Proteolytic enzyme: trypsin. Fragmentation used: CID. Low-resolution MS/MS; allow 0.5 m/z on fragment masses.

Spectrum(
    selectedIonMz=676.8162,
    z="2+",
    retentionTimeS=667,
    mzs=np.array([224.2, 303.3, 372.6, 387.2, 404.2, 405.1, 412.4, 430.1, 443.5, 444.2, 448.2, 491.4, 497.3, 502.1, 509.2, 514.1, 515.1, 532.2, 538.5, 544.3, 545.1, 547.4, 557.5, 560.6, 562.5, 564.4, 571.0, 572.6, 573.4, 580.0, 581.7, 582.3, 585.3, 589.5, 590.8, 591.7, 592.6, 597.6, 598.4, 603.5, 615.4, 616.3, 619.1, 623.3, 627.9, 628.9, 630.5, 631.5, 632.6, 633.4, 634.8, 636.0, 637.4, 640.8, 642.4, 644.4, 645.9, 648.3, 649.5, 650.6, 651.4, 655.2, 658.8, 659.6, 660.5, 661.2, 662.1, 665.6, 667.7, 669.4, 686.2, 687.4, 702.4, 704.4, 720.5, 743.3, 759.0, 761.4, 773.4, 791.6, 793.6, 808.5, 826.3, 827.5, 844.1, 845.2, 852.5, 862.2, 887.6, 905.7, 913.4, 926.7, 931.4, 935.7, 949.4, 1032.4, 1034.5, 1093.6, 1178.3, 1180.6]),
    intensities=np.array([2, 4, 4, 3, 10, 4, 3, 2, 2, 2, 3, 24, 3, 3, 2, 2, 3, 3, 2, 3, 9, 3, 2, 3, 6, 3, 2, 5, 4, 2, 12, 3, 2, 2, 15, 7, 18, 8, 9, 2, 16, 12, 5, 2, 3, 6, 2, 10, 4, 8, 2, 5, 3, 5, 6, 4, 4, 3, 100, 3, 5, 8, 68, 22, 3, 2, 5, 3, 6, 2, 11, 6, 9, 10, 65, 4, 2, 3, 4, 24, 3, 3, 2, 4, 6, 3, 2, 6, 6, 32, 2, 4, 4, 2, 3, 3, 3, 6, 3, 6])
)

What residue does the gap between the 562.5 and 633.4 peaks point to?
Peak-to-peak difference 70.9; matches alanine (A), residue mass 71.0.

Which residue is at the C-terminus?
That is arginine (R).

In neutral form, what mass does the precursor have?
1351.618 Da = 2 × (m/z − 1.00728).

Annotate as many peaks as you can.
m/z 303.3: y2
m/z 404.2: y3
m/z 448.2: b5
m/z 491.4: y4
m/z 544.3: b6-H2O
m/z 562.5: b6
m/z 590.8: y12(2+)
m/z 592.6: y5
m/z 615.4: b7-H2O
m/z 631.5: y6-H2O
m/z 632.6: y6-H2O+i
m/z 633.4: b7
m/z 649.5: y6
m/z 650.6: y6+i
m/z 702.4: y7-H2O
m/z 704.4: b8
m/z 720.5: y7
m/z 761.4: b9
m/z 791.6: y8
m/z 887.6: y9-H2O
m/z 905.7: y9
m/z 1093.6: y11
m/z 1180.6: y12

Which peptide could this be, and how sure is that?
ATSGMNAAGTSTQR
Match probability: 0.99

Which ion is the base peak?
That peak, m/z 649.5, is y6: the last 6 residues (GTSTQR), charge 1+.

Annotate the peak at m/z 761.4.
m/z 761.4 = b9; the first 9 residues (ATSGMNAAG), charge 1+.

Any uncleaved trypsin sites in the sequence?
None present.